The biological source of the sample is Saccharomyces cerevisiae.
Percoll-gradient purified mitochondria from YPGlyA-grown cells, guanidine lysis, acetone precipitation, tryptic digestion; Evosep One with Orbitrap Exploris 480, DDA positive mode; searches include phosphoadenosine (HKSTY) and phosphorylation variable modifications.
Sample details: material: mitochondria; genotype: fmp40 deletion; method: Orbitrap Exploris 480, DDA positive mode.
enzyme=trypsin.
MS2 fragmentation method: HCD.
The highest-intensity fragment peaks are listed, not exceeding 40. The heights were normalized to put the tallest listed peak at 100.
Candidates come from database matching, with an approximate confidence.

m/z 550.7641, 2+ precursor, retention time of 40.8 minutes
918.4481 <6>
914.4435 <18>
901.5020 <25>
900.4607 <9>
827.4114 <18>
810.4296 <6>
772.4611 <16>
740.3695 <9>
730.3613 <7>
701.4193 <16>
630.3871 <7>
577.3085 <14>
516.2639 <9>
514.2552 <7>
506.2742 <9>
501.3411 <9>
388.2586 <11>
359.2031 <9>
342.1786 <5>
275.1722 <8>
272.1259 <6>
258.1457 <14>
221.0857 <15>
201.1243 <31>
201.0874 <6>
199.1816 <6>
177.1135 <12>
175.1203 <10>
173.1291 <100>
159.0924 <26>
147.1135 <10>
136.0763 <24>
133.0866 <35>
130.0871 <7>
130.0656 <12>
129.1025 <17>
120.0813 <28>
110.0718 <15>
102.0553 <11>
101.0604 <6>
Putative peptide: WSSYAFPSR
Est. probability: 0.99
Alternative assignments: none found
Elemental formula: C52H69N13O14
Intensity explained: 28%
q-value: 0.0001
Precursor neutral mass: 1099.514 Da
Order taken from the database: P7-S8
Marked peaks:
mz,ion
175.1203,y1
359.2031,y3
506.2742,y4
577.3085,y5
740.3695,y6
827.4114,y7
914.4435,y8
342.1786,y3-NH3
120.0813,imm(F)
136.0763,imm(Y)
159.0924,imm(W)